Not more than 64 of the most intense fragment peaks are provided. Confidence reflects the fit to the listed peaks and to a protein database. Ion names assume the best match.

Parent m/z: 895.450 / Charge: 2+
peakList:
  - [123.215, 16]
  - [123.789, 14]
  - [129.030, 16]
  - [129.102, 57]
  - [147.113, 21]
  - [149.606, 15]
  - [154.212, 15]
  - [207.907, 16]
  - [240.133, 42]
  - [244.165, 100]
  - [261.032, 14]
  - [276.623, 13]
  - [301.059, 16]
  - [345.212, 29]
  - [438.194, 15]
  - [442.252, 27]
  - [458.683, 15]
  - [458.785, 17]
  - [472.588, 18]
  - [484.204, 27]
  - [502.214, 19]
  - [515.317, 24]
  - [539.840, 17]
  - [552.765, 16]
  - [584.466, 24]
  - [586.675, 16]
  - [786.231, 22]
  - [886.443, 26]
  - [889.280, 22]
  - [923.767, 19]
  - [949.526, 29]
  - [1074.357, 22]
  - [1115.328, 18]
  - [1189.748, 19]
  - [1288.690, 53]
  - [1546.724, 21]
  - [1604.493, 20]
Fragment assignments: 147.113 [y1] | 244.165 [y2] | 345.212 [y3] | 515.317 [y5] | 949.526 [y9] | 1288.690 [y12] | 502.214 [b4] | 1546.724 [b14] | 129.102 [y1-H2O] | 240.133 [b2-H2O] | 484.204 [b4-H2O] | 886.443 [prec-H2O++]
Call: EKEDPQNGTYIGLTPK
ID confidence: 90%
PTMs: none | Chemical formula: C78H124N20O28 | Theoretical neutral mass: 1788.8894 Da | Intensity explained: 50% | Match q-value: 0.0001 | Protein: Lysosome membrane protein 2-like (LOC115592573, A0A671V3F1) | Species: Sparus aurata | Precursor neutral mass: 1788.885 Da | Stretches of unproven order: E1-D4, P5-N7, G8-I11, G12-L13

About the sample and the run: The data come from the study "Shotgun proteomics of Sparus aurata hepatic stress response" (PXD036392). Source species: Sparus aurata. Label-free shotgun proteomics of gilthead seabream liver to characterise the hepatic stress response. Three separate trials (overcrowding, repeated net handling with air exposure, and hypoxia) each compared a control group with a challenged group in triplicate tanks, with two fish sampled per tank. Experimental condition: material: liver; trial: overcrowding; time: 54 days. Protease for the digest: trypsin. Spectrometer: Q Exactive.